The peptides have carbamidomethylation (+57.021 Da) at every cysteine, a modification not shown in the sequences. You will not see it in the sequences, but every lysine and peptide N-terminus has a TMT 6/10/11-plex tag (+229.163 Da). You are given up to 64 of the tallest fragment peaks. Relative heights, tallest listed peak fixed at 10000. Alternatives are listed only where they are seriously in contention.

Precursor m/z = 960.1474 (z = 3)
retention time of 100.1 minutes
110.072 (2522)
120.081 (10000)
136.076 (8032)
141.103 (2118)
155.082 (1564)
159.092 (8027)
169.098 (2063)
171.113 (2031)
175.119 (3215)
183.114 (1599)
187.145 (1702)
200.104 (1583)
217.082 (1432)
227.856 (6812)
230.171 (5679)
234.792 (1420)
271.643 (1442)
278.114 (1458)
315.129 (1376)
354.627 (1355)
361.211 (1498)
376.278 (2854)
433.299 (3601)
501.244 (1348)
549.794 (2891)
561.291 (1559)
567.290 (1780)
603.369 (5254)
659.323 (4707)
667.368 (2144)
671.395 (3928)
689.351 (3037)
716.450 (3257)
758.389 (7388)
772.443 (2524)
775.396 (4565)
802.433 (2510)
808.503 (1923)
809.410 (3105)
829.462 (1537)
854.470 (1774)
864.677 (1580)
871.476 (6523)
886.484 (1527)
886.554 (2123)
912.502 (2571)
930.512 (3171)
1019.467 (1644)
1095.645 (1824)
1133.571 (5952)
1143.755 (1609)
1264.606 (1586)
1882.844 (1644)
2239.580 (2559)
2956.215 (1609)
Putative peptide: NAEDVLFDMFASEETGLISM[+15.9949]GK
Chance of being right: 90%
Runners-up: nothing close
Modifications: oxidation on M20
Chemical formula: C120[13C]8H202N26[15N]2O42S2
Theoretical neutral mass: 2877.4182 Da
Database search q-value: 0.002
Measured neutral mass: 2877.420 Da
Order taken from the database: N1-D4, F7-D8, F10-I18, S19-M20
Annotation: 376.278 (y1), 433.299 (y2), 667.368 (y4), 659.323 (b4), 758.389 (b5), 871.476 (b6), 1133.571 (b8), 1264.606 (b9), 603.369 (y4-CH4SO), 716.450 (y5-CH4SO), 886.554 (y7-CH4SO), 120.081 (F immonium), 230.171 (cleaved tag)

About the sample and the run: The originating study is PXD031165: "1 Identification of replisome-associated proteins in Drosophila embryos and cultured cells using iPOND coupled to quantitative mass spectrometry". The specimen is from Drosophila melanogaster. Experimental condition: extract: iPOND streptavidin pull-down of EdU-labelled nascent chromatin; multiplexed conditions: EdU pulse and thymidine chase replicates. Enzyme used for proteolysis: trypsin. Precursor fragmentation: HCD.